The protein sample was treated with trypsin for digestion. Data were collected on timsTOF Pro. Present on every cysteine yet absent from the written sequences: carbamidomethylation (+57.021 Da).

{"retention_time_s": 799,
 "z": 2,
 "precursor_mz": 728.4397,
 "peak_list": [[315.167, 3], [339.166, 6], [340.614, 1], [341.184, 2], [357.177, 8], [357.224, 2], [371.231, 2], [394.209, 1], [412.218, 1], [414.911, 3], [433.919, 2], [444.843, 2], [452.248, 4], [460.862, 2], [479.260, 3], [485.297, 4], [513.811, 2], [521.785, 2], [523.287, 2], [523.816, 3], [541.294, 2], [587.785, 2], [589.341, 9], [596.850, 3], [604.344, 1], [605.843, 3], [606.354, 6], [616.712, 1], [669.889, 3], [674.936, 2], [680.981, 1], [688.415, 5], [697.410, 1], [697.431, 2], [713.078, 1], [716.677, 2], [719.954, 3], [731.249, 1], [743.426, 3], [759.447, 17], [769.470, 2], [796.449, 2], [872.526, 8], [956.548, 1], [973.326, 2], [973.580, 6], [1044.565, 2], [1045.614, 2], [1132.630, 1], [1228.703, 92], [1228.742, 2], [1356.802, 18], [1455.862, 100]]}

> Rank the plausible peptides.
VKPSATIAVSQKAR (99%)

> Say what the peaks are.
* 1455.862 = precursor
* 1228.703 = y(12)
* 1356.802 = y(13)
* 759.447 = y(7)
* 589.341 = y(5)
* 872.526 = y(8)
* 357.177 = internal PSAT
* 973.580 = y(9)
* 688.415 = y(6)
* 596.850 = b(12)-H2O++
* 315.167 = internal VSQ
* 605.843 = y(12)-H2O++
* 669.889 = y(13)-H2O++
* 513.811 = y(10)-H2O++
* 371.231 = internal IAVS
* 357.224 = y(3)-NH3
* 697.431 = b(7)
* 956.548 = y(9)-NH3